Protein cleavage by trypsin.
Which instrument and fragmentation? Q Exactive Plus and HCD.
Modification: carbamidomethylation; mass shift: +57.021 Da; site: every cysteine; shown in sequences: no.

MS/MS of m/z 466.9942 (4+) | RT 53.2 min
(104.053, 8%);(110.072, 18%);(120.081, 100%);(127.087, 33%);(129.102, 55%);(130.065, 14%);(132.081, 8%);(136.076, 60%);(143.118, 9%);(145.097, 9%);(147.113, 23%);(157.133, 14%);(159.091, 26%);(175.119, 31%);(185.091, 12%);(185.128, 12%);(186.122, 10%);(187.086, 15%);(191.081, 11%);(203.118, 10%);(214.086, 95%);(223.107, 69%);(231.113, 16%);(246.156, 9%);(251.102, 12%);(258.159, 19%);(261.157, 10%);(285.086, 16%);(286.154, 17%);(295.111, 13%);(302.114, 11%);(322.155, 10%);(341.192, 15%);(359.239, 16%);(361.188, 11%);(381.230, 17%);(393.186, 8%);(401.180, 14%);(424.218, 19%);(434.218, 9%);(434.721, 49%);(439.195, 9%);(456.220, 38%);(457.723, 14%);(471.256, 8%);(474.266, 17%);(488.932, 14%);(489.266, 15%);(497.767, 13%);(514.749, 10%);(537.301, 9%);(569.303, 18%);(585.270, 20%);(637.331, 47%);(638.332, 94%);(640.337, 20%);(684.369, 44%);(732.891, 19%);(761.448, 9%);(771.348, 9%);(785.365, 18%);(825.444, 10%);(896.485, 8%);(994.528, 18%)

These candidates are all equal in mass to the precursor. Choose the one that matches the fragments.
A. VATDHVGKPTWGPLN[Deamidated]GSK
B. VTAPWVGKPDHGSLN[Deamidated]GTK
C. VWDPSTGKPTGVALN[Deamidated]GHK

Answer: C
Per candidate, the matched b and y ions number 1 for A, 1 for B and 13 for C.

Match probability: 98%
Labelled peaks:
110.072 imm. H
129.102 y1-H2O
147.113 y1
159.091 imm. W
258.159 a2
286.154 b2
341.192 y3
401.180 b3
439.195 y4-NH3
456.220 y4
471.256 PSTGK internal
488.932 y15(3+)
489.266 y15(3+) M+1
497.767 y10(2+)
569.303 y5
585.270 b5
640.337 y6
684.369 y14(2+)
732.891 y15(2+)
994.528 y10